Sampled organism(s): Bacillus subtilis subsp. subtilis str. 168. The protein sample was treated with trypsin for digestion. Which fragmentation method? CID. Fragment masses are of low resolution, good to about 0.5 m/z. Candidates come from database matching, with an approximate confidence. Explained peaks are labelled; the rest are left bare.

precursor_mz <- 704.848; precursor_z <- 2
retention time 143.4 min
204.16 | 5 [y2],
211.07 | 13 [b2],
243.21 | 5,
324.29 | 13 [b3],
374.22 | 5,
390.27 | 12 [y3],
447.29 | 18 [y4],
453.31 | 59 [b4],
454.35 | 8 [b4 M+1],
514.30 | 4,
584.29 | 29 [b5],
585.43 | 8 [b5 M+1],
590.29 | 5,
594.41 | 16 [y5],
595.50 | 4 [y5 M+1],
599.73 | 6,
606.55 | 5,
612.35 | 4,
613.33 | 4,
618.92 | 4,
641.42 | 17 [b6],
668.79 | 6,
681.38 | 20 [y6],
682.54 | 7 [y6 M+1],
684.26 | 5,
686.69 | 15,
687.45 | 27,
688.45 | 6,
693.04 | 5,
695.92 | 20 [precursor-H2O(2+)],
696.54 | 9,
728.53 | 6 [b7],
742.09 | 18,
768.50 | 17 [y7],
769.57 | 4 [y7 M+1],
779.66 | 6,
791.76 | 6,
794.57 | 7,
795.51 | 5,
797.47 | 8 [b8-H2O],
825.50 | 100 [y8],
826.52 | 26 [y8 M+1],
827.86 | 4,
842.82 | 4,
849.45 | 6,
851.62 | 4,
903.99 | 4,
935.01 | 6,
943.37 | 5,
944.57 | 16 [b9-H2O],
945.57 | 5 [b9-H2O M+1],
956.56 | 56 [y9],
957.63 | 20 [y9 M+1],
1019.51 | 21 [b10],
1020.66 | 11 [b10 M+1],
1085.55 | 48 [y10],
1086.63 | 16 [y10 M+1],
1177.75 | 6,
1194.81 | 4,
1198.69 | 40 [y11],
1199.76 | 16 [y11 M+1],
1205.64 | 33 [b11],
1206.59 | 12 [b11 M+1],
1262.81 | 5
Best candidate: [Delta:H(2)C(2)]-LAIEMGSSFGWGK [90%]
Theoretical neutral mass: 1407.6857 Da
Share of listed intensity explained: 77%
Bonds covered: 10 of 12
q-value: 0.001
Organism: Bacillus subtilis
Order not shown by the fragments: L1-A2, G12-K13